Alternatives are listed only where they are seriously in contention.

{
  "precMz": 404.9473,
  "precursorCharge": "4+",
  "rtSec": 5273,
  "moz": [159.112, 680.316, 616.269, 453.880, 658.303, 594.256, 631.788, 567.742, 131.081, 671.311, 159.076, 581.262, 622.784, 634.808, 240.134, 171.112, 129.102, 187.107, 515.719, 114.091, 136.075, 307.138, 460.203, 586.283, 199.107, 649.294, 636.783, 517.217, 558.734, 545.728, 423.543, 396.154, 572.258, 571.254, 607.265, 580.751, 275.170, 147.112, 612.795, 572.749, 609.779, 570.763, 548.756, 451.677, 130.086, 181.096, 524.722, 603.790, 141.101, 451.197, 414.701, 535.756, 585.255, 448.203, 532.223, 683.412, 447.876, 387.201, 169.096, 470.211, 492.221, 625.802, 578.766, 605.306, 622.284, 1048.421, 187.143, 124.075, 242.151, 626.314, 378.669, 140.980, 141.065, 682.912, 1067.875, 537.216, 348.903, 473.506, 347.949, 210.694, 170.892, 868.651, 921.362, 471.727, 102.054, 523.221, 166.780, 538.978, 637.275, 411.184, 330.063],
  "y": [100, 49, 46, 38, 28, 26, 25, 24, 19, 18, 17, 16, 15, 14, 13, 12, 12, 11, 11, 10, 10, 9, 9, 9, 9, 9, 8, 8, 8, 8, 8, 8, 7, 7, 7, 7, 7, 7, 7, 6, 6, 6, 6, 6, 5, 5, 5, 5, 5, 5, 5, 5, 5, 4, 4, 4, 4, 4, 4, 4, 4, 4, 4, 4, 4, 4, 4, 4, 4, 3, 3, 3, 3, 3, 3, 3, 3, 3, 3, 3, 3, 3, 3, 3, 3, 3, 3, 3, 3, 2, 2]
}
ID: no confident match
Observed mass: 1615.760 Da

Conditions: The sample was sourced from Marchantia polymorpha. Sample conditions: run type: fraction series; material: thallus with rhizoids; pooled conditions: Tak-1, Tak-2, Mpfer-1, Mpmri-1; extract: strong cation exchange fractionation; fraction: SCX fraction 8. The protease here was trypsin. Instrument = Q Exactive Plus; fragmentation = HCD.